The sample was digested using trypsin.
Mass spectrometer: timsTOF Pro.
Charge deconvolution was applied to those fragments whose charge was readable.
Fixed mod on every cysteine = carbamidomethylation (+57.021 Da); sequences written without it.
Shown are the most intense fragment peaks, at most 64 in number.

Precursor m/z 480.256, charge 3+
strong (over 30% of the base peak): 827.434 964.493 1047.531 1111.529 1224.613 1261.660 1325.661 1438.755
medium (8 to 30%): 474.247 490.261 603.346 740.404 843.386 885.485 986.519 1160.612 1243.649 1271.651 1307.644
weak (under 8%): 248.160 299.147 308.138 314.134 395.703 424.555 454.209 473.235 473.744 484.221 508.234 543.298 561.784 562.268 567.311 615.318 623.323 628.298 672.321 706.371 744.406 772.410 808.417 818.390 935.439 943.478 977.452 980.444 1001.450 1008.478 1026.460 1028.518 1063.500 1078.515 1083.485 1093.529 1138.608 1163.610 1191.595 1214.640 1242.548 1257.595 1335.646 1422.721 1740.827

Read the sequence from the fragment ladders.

Given a precursor m/z of 480.256 and a charge of 3+, the neutral mass equals 1437.746 Da.

y ions in order from the C-terminus, measured from water plus a proton (19.018):
y2 248.160: +229.142 = a mass that would fit K + T
y? 490.261: +242.101 = a mass that would fit N + Q
y? 603.346: +113.085 = L/I
y? 740.404: +137.058 = H
y? 827.434: +87.030 = S
y? 964.493: +137.059 = H
y? 1111.529: +147.036 = M(+15.99)
y? 1224.613: +113.084 = L/I
y? 1325.661: +101.048 = T
What remains between the final y ion and the whole peptide (MH+)? 113.09 = L/I

That gives LTLM[+15.9949]HSHL(242.101 Da)(229.142 Da); these steps do not settle the rest. Leu and Ile weigh the same, so both are written L.

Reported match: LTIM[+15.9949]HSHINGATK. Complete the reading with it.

242.101 Da is NGA, whose residues add up to 242.102.
229.142 Da is TK, whose residues add up to 229.143.
The peptide's calculated mass is 1437.740 Da.

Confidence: 99%
Fragment ions: y2 at 248.160 | y5-NH3 at 473.235 | y9-H2O++ at 473.744 | precursor-H2O+++ at 474.247 | y5 at 490.261 | y6 at 603.346 | y7 at 740.404 | b7-CH4SO at 772.410 | b7-H2O at 818.390 | y8 at 827.434 | y9 at 964.493 | y10-CH4SO at 1047.531 | y10 at 1111.529 | y11-CH4SO at 1160.612 | b11 at 1191.595 | y11 at 1224.613 | y12-CH4SO at 1261.660 | y12-H2O at 1307.644 | y12 at 1325.661